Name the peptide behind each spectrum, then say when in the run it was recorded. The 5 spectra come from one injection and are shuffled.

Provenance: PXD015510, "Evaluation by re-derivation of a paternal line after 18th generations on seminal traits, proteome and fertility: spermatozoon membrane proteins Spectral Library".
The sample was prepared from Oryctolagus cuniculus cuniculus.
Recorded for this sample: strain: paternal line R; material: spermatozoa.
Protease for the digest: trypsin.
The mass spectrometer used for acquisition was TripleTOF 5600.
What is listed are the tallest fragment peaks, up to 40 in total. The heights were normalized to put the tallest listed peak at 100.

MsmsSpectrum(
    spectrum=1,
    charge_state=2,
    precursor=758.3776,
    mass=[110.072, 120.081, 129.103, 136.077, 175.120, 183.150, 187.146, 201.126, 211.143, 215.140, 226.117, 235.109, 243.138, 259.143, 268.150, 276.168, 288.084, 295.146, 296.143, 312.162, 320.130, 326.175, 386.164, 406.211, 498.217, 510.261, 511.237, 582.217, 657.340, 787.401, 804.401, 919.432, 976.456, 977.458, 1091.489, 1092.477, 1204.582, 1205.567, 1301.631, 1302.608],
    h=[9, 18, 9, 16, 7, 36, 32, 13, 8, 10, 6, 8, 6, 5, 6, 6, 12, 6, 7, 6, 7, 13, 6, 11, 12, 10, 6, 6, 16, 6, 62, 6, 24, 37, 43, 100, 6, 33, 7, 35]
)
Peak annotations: 175.120 y1 +R; 276.168 y2 +T; 510.261 y4 +SF; 657.340 y5 +F; 804.401 y6 +F; 919.432 y7 +D; 976.456 y8 +G; 1091.489 y9 +D; 1204.582 y10 +I; 1301.631 y11 +P; 215.140 b2 +TI; 259.143 y2-17; 406.211 y3-17; 187.146 a2; 288.084 DGD internal; 326.175 PID internal; 120.081 Imm-F
Potential peptides:
1) TIPIDGDFFSFTR [almost certain, 99%]
RT: 48.4 min

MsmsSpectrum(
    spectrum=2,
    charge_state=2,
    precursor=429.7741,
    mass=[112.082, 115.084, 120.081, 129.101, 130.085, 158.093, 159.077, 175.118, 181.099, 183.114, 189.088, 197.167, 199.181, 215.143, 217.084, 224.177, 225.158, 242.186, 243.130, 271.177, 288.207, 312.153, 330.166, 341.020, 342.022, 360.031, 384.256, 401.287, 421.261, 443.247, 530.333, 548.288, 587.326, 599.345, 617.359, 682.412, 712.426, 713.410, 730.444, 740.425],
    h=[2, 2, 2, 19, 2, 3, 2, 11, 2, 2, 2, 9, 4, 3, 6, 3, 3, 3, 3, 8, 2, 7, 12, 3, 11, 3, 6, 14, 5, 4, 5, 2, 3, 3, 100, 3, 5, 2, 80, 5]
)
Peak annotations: 175.118 y1 +R; 288.207 y2 +L; 401.287 y3 +L; 530.333 y4 +E; 617.359 y5 +S; 730.444 y6 +L; 242.186 b2 +KL; 158.093 y1-17; 271.177 y2-17; 384.256 y3-17; 599.345 y5-18; 712.426 y6-18; 713.410 y6-17; 224.177 b2-18; 225.158 b2-17; 421.261 parent-17(2+); 189.088 SE-28 internal; 217.084 SE internal; 312.153 LSE-18 internal; 330.166 LSE internal; 443.247 LSEL internal
Potential peptides:
1) KLSELLR [almost certain, 99%]
RT: 21.0 min

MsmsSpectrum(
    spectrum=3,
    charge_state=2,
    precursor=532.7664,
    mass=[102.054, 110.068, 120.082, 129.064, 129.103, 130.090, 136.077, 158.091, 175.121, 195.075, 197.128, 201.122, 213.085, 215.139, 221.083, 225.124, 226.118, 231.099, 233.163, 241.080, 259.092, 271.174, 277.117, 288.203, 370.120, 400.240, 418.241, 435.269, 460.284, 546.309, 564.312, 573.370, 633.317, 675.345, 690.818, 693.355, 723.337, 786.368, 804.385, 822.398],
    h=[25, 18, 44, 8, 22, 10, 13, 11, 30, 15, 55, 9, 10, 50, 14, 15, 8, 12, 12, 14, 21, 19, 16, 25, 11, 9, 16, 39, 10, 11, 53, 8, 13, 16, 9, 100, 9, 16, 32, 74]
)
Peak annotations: 175.121 y1 +R; 288.203 y2 +I; 435.269 y3 +F; 564.312 y4 +E; 693.355 y5 +E; 822.398 y6 +E; 158.091 y1-17; 271.174 y2-17; 418.241 y3-17; 675.345 y5-18; 804.385 y6-18; 225.124 b2-18; 102.054 a1; 215.139 a2; 231.099 EE-28 internal; 241.080 EE-18 internal; 259.092 EE internal; 277.117 EF internal; 120.082 Imm-F
Potential peptides:
1) ELEEEFIR [almost certain, 99%]
RT: 29.4 min

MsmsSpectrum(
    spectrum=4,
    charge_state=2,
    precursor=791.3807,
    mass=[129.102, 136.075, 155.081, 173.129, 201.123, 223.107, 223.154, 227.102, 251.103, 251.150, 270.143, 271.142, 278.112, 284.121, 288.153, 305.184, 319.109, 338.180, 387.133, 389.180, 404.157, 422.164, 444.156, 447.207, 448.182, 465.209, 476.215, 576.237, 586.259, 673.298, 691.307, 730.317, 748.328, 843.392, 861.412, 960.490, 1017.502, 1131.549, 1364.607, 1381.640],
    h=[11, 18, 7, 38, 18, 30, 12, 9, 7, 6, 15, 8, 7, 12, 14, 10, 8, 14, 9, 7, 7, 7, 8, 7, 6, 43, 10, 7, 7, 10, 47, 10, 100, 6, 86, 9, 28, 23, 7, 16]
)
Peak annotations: 305.184 y3 +GTK; 465.209 y4 +C(+57.02); 691.307 y6 +PE; 748.328 y7 +G; 861.412 y8 +L; 960.490 y9 +V; 1017.502 y10 +G; 1131.549 y11 +N; 1381.640 y13 +SY; 201.123 b2 +TV; 288.153 b3 +S; 129.102 y1-18; 448.182 y4-17; 673.298 y6-18; 730.317 y7-18; 1364.607 y13-17; 270.143 b3-18; 173.129 a2; 155.081 GP internal; 223.107 SY-28 internal; 227.102 PE internal; 251.103 SY internal; 271.142 NGV internal; 278.112 YN internal; 319.109 C(+57.02)GT internal; 387.133 PEC(+57.02) internal; 422.164 SYNG internal; 444.156 GPEC(+57.02) internal; 136.075 Imm-Y
Potential peptides:
1) TVSYNGVLGPEC(+57.02)GTK [almost certain, 99%]
RT: 26.2 min

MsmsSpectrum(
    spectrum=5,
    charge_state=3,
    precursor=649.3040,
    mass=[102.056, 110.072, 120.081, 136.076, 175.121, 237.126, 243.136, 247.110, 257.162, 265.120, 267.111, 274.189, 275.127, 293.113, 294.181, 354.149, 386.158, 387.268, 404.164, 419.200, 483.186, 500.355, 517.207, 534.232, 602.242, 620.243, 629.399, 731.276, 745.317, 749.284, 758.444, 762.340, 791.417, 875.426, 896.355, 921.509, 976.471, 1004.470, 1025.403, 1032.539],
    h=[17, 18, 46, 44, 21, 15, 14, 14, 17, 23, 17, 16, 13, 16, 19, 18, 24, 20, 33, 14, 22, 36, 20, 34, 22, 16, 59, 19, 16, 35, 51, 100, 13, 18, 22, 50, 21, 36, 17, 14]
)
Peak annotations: 175.121 y1 +R; 274.189 y2 +V; 387.268 y3 +I; 500.355 y4 +L; 629.399 y5 +E; 758.444 y6 +E; 921.509 y7 +Y; 267.111 b2 +EH; 404.164 b3 +H; 620.243 b5 +TD; 749.284 b6 +E; 896.355 b7 +F; 1025.403 b8 +E; 257.162 y2-17; 1032.539 y8-18; 386.158 b3-18; 602.242 b5-18; 731.276 b6-18; 102.056 a1; 243.136 EL internal; 265.120 EY-28 internal; 275.127 HH internal; 293.113 EY internal; 483.186 HTDE internal; 110.072 Imm-H; 120.081 Imm-F; 136.076 Imm-Y
Potential peptides:
1) EHHTDEFEYEELIVR [almost certain, 99%]
RT: 35.3 min